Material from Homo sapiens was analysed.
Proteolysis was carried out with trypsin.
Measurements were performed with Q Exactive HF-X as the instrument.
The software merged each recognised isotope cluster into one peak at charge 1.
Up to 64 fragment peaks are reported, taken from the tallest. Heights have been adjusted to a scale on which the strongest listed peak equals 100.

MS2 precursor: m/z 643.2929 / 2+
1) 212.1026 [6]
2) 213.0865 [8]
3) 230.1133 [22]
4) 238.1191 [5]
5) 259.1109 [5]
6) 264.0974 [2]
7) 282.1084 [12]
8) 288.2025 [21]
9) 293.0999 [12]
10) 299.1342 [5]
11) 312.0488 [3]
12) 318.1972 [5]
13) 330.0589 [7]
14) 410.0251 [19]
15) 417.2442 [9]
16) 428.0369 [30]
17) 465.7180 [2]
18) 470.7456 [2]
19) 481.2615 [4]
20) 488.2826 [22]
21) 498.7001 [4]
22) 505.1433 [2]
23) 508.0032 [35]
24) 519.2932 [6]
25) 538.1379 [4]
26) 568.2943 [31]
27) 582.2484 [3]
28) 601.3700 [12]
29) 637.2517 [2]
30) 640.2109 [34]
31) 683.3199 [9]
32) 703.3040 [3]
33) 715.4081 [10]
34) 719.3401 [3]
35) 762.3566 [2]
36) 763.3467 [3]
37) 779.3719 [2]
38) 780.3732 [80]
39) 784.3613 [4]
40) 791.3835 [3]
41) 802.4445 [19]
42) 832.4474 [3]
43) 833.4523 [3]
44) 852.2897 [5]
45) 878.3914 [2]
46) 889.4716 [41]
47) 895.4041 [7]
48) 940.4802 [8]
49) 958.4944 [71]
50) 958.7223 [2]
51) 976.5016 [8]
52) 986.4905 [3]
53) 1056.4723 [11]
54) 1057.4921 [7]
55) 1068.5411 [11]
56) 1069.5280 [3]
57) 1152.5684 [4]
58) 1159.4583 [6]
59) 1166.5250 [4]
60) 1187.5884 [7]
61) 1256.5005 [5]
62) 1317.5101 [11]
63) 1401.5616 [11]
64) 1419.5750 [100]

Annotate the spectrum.
y2 +LR at 288.20, y3 +E at 417.24, y4 +A at 488.28, y5 +L at 601.37, y6 +N at 715.41, y7 +S at 802.44, y8 +S at 889.47, y9 +S[Phospho] at 1056.47, b2 +TQ at 230.11, y9-H3PO4 at 958.49, y10-H2O at 1166.53, b2-H2O at 212.10, b2-NH3 at 213.09, b3-H3PO4 at 299.13

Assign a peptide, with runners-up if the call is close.
TQS[Phospho]SSNLAELR
Estimated confidence: 99%

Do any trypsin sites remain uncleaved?
The peptide contains none.